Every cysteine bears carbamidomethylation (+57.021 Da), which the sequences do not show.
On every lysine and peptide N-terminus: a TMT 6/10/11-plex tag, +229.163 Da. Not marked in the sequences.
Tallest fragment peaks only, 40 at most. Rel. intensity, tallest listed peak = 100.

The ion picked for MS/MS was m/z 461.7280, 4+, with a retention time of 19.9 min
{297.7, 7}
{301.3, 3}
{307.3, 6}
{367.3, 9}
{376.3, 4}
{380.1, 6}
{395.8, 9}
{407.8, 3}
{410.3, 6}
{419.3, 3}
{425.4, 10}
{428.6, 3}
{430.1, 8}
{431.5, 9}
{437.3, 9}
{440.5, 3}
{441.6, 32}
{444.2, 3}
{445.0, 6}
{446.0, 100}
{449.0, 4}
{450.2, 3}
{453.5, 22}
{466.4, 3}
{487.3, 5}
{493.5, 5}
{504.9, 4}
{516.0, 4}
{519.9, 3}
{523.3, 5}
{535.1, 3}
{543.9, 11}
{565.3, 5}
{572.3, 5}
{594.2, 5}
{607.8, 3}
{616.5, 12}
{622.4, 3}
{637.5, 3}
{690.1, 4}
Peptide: HVM(+15.99)SNTGNWM(+15.99)HIR (99%)
Calculated monoisotopic mass: 1842.8820 Da; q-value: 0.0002; Taxon: Homo sapiens; Order not fixed by the main ion series: S4-N8, H11-R13
Annotated peaks: 616.5 -> y10(2+); 543.9 -> b8(2+); 425.4 -> y3; 367.3 -> b1; 572.3 -> y4; 466.4 -> b2

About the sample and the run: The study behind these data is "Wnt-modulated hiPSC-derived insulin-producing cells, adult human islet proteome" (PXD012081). The sample originates from Homo sapiens. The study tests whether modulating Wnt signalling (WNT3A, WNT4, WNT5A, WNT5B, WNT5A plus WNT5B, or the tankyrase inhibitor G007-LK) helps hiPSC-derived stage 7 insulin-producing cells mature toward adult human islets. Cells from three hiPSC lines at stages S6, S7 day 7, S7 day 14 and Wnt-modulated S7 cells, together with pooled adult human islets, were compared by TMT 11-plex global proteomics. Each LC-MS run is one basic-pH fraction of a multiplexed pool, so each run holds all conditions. Sample details: run type: fraction series; material: hiPSC-derived pancreatic endocrine cells and adult pancreatic islets (mixed in TMT pool); extract: basic pH reversed-phase peptide fraction. Cleavage enzyme: trypsin. These are CID spectra acquired on Orbitrap Fusion. The fragment scans are low resolution (about ±0.5 m/z).